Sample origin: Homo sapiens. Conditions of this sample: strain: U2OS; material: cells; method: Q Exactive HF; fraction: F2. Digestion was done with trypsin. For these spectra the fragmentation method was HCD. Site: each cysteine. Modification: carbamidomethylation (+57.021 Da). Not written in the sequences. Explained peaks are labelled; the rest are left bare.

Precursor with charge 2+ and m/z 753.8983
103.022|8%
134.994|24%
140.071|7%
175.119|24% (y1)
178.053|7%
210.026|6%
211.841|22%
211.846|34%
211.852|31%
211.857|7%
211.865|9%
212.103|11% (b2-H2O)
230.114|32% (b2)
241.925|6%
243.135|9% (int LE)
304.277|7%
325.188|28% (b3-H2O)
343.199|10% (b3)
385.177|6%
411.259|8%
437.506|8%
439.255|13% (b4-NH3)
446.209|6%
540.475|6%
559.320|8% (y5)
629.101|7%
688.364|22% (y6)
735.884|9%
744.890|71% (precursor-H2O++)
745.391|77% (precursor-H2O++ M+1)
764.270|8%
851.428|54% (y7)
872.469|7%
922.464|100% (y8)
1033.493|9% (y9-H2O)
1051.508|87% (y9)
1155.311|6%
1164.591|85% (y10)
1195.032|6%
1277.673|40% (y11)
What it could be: {"QTILEAYEEAALR": "99%"}
Molecular formula: C66H107N17O23; Matched intensity: 73%; Source protein: Zinc finger translocation-associated protein (ZFTA, C9JLR9); Location: 637-649; Taxon: Homo sapiens; Neutral mass: 1505.782 Da; Order taken from the database: Q1-T2, E9-L12